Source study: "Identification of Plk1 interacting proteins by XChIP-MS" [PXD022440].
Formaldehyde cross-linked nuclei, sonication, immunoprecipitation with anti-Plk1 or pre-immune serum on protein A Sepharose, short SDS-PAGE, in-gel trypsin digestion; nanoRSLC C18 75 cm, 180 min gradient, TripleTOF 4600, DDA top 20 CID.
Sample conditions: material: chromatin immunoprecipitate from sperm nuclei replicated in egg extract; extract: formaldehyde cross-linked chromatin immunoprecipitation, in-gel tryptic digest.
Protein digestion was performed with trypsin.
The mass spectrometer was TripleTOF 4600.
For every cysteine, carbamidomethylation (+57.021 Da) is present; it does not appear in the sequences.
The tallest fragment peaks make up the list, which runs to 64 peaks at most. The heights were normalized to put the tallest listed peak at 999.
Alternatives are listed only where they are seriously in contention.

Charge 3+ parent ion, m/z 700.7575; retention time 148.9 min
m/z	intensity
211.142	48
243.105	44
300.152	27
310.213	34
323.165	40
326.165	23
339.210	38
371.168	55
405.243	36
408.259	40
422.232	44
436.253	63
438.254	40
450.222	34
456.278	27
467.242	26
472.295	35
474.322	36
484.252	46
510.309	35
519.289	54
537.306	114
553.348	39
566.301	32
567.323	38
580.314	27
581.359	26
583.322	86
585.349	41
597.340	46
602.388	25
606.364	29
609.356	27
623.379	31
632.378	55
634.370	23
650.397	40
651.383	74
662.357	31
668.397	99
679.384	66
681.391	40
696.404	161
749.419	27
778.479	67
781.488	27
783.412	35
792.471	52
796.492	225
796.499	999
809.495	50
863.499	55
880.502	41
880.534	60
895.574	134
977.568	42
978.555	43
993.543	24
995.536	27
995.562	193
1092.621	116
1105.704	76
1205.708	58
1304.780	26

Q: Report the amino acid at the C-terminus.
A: That is lysine (K).

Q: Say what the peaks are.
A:
474.322 y4
602.388 y5
796.492 y7
895.574 y8
1105.704 y10
553.348 y10^2+
583.322 b5
696.404 b6
809.495 b7
880.534 b8
995.562 b9
1092.621 b10
1205.708 b11
1304.780 b12
585.349 y5-17
778.479 y7-18
566.301 b5-17
679.384 b6-17
792.471 b7-17
863.499 b8-17
977.568 b9-18
310.213 PLV internal
371.168 NQQ internal
484.252 NQQI internal
537.306 PPQLT internal
632.378 PLVPPQ internal

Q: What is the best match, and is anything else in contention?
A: LVNQQILADPLVPPQLTIK, probability 99%

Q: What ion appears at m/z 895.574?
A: Identity of m/z 895.574: y8 - the last 8 residues (VPPQLTIK), charge 1+.

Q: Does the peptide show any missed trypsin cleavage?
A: It has none.

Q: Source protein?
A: NADH-ubiquinone oxidoreductase 75 kDa subunit, mitochondrial (ndufs1.L, A0A8J0TIW2), residues 680 to 698.

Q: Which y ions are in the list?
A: y4, y5, y7, y8 and y10.